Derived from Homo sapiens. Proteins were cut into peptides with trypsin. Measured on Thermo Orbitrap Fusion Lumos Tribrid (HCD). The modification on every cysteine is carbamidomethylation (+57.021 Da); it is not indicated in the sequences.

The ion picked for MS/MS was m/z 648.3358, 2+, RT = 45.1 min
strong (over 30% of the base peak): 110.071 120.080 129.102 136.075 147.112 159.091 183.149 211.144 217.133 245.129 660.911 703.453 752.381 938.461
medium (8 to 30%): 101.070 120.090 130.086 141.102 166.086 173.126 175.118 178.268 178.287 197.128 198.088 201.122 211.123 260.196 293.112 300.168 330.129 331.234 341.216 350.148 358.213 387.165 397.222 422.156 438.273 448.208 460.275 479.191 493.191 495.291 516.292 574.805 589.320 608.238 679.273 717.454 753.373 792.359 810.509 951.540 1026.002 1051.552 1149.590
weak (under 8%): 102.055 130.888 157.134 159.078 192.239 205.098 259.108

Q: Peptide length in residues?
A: The peptide is 10 residues long.

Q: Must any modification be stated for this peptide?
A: The answer is no.

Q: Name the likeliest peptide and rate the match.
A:
1. FPLWYEEALK	99%

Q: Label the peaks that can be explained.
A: 102.055 immonium E, 120.080 immonium F, 129.102 y1-H2O, 130.086 y1-NH3, 136.075 immonium Y, 147.112 y1, 159.091 immonium W, 183.149 internal PL-CO, 211.144 internal PL, 217.133 a2, 245.129 b2, 260.196 y2, 293.112 internal YE, 300.168 internal LW, 330.129 internal EEA, 331.234 y3, 350.148 internal WY, 358.213 b3, 397.222 internal PLW, 422.156 internal YEE, 460.275 y4, 479.191 internal WYE, 493.191 internal YEEA, 574.805 y9^2, 589.320 y5, 608.238 internal WYEE, 752.381 y6, 938.461 y7, 1051.552 y8

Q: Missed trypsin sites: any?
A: Count: 0.

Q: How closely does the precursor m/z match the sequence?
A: Calculation gives m/z 648.3372, hence an error of -2.1 ppm.

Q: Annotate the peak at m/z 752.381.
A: The signal at m/z 752.381 corresponds to y6, namely the last 6 residues (YEEALK), charge 1+.